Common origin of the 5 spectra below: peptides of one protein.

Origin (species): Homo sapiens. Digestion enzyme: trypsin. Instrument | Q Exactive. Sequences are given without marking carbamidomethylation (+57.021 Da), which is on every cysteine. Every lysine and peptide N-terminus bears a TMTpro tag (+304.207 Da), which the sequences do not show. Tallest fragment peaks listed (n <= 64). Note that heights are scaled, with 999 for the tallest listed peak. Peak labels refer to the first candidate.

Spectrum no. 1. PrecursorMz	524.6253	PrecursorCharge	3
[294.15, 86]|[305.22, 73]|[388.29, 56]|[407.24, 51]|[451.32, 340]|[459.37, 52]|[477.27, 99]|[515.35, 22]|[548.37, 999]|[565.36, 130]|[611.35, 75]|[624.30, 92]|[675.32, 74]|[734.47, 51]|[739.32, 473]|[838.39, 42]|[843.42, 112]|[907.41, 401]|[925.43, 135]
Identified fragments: 451.32 = y1, 548.37 = y2, 734.47 = y4, 477.27 = b2, 624.30 = b3, 739.32 = b4, 838.39 = b5, 925.43 = b6, 675.32 = b4-CH4SO, 907.41 = b6-H2O, 305.22 = tag ion
Peptide call: GDM[+15.9949]DVSVPK - very strong

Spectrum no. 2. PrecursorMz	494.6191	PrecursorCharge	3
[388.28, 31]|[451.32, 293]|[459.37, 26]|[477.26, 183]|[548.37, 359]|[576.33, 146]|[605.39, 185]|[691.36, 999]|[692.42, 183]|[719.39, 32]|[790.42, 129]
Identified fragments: 451.32 = y1, 548.37 = y2, 605.39 = y3, 692.42 = y4, 477.26 = b2, 576.33 = b3, 691.36 = b4, 790.42 = b5
Peptide call: GDVDVSGPK - very strong

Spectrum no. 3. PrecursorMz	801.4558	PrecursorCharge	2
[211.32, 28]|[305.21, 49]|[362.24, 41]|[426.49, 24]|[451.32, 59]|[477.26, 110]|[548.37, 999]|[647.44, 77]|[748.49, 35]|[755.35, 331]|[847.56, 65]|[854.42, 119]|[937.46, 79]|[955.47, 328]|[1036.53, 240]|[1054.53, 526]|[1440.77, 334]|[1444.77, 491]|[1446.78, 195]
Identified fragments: 451.32 = y1, 548.37 = y2, 647.44 = y3, 748.49 = y4, 847.56 = y5, 362.24 = b1, 477.26 = b2, 755.35 = b4, 854.42 = b5, 955.47 = b6, 1054.53 = b7, 937.46 = b6-H2O, 1036.53 = b7-H2O, 305.21 = tag ion
Peptide call: GDYDVTVPK - very strong

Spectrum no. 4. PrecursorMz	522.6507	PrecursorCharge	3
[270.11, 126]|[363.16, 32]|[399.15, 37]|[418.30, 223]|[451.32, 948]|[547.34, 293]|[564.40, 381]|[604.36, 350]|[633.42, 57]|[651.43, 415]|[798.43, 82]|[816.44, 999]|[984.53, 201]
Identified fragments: 451.32 = y1, 564.40 = y2, 651.43 = y3, 418.30 = b1, 547.34 = b2, 604.36 = b3, 816.44 = b5, 633.42 = y3-H2O, 798.43 = b5-H2O, 984.53 = b7-H2O, 270.11 = int. GPD, 399.15 = int. EGPD
Peptide call: LEGPDVSLK - very strong

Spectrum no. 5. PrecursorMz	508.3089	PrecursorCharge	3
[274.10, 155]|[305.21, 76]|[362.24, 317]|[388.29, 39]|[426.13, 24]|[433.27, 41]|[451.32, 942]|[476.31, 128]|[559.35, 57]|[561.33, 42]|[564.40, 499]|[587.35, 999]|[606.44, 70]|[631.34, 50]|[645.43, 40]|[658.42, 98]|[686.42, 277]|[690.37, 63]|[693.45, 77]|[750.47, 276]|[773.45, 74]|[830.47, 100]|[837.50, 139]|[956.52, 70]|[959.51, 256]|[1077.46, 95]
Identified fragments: 451.32 = y1, 564.40 = y2, 693.45 = y3, 750.47 = y4, 837.50 = y5, 362.24 = b1, 587.35 = b3, 686.42 = b4, 773.45 = b5, 830.47 = b6, 959.51 = b7, 559.35 = a3, 658.42 = a4, 274.10 = int. SGE, 305.21 = tag ion
Peptide call: GPQVSGELK - very strong

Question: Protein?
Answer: Neuroblast differentiation-associated protein AHNAK (AHNAK, Q09666).